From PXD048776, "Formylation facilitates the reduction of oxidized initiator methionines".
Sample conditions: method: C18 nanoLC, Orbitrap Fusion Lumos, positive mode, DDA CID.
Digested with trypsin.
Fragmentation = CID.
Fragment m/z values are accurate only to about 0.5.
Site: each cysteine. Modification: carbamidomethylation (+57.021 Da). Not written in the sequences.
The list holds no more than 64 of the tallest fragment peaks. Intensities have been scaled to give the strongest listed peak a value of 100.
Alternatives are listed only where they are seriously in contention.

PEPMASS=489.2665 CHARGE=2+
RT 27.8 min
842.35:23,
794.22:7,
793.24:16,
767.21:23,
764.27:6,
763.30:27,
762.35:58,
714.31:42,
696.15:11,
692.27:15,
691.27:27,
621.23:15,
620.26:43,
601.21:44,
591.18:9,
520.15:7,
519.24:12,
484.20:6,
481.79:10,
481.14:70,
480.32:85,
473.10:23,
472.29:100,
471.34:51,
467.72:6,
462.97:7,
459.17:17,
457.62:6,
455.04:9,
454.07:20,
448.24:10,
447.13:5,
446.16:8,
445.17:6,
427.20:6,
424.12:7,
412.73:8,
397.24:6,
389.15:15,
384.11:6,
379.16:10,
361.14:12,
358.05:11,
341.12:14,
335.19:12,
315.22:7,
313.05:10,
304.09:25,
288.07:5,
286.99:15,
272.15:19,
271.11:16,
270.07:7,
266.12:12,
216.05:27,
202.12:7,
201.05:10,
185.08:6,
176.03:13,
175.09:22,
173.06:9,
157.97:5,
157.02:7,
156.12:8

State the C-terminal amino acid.
Lysine (K)

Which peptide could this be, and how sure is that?
TNAATALTSK (high, 99%)

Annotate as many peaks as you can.
ion	m/z
b2	216.05
b3-17	270.07
b3	286.99
y3	335.19
b4-17	341.12
b4	358.05
y4	448.24
b5	459.17
precursor-18(2+)	480.32
y5	519.24
y6	620.26
y6 iso1	621.23
y7	691.27
y7 iso1	692.27
y8	762.35
y8 iso1	763.30

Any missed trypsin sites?
It has none.